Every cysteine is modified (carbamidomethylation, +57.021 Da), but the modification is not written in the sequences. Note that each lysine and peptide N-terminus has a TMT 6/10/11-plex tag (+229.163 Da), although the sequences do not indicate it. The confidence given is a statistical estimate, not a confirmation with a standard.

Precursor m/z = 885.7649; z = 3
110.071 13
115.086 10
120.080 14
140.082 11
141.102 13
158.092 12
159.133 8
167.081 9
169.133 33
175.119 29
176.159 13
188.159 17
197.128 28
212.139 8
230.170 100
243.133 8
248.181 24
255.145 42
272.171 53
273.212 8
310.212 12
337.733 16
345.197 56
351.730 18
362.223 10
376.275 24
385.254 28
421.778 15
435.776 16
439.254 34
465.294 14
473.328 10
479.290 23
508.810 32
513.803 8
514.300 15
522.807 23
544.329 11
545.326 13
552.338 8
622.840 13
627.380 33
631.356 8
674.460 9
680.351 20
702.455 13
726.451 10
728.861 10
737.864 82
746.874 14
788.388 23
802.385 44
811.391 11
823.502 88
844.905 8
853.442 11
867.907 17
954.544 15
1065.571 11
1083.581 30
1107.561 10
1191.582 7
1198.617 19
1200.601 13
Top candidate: DKPASSMS(ph)DDEMPVLEIPR (confidence 0.45) / DKPASS(ph)MSDDEMPVLEIPR (confidence 0.45) / DKPAS(ph)SMSDDEMPVLEIPR (confidence 0.05)
The doubt is over which residue is modified.
Protein's organism: Homo sapiens | Measured neutral mass: 2654.273 Da
Annotation for the first candidate:
110.071 13 ?
115.086 10 ?
120.080 14 ?
140.082 11 ?
141.102 13 ?
158.092 12 y1-NH3
159.133 8 ?
167.081 9 ?
169.133 33 internal PV-CO
175.119 29 y1
176.159 13 ?
188.159 17 ?
197.128 28 internal PV
212.139 8 ?
230.170 100 tag ion
243.133 8 internal LE
248.181 24 ?
255.145 42 y2-NH3
272.171 53 y2
273.212 8 ?
310.212 12 internal PVL
337.733 16 ?
345.197 56 b1
351.730 18 b2^2+
362.223 10 ?
376.275 24 ?
385.254 28 y3
421.778 15 ?
435.776 16 b4^2+
439.254 34 internal PVLE
465.294 14 ?
473.328 10 ?
479.290 23 b5^2+
508.810 32 ?
513.803 8 b6-H2O^2+
514.300 15 y4
522.807 23 b6^2+
544.329 11 ?
545.326 13 ?
552.338 8 internal PVLEI
622.840 13 b8-H3PO4^2+
627.380 33 y5
631.356 8 ?
674.460 9 a2
680.351 20 b9-H3PO4^2+
702.455 13 b2
726.451 10 y6
728.861 10 ?
737.864 82 b10-H3PO4^2+
746.874 14 ?
788.388 23 ?
802.385 44 b11-H3PO4^2+
811.391 11 ?
823.502 88 y7
844.905 8 ?
853.442 11 ?
867.907 17 b12-H3PO4^2+
954.544 15 y8
1065.571 11 y9-H2O
1083.581 30 y9
1107.561 10 ?
1191.582 7 ?
1198.617 19 y10
1200.601 13 ?

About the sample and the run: The specimen is from Homo sapiens. Conditions of this sample: material: biliary tract cancer cells; strain: KKU-213; time: 30 min; extract: Fe(III)-IMAC phosphopeptide enrichment. Digestion enzyme: trypsin. Note that the instrument was Q Exactive.